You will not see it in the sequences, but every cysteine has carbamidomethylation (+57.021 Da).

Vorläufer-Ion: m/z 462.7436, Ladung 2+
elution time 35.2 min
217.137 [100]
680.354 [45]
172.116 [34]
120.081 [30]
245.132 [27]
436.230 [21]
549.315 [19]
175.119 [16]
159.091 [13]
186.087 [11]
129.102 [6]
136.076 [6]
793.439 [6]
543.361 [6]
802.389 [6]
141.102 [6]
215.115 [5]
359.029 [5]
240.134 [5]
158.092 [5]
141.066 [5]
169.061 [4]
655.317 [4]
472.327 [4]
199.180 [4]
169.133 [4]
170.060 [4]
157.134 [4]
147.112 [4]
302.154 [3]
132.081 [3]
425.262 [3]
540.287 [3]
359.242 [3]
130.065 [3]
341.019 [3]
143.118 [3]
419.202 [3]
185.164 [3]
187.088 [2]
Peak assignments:
  120.081 Imm-F
  158.092 y1-17
  175.119 y1
  215.115 y2-17
  217.137 a2
  245.132 b2
  302.154 internal MLG
  419.202 y4-17
  436.230 y4
  549.315 y5
  680.354 y6
  793.439 y7
Best hit: MIMLGFGR (99%)
Formula: C41H69N11O9S2; Theoretical neutral mass: 923.4721 Da; Error: +0.6 ppm; Explained intensity: 63%; Bond coverage: 5 of 7; Species: Gallus gallus

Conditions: Sample origin: Gallus gallus. Digested with trypsin. Spectra were recorded on Q Exactive HF using HCD fragmentation.